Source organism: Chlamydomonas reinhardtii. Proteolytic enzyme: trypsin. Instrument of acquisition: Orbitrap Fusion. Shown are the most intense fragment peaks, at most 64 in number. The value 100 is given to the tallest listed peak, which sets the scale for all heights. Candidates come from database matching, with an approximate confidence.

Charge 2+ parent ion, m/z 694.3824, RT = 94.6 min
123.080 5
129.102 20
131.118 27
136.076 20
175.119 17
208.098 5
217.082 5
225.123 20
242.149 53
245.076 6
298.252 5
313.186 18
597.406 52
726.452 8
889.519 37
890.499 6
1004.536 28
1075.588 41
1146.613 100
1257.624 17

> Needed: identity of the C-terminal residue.
Arginine [R].

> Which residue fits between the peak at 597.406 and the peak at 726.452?
gap=129.046; residue=glutamate (E); residue mass=129.043

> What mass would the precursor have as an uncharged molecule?
Multiplying (m/z − 1.00728) by 2 gives a neutral mass of 1386.750 Da.

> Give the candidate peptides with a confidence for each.
IQAADYEPLLVR
Certainty: firm, 99%

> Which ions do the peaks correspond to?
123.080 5 unassigned
129.102 20 unassigned
131.118 27 unassigned
136.076 20 imm(Y)
175.119 17 y1
208.098 5 unassigned
217.082 5 unassigned
225.123 20 b2-NH3
242.149 53 b2
245.076 6 unassigned
298.252 5 unassigned
313.186 18 b3
597.406 52 y5
726.452 8 y6
889.519 37 y7
890.499 6 unassigned
1004.536 28 y8
1075.588 41 unassigned
1146.613 100 y10
1257.624 17 unassigned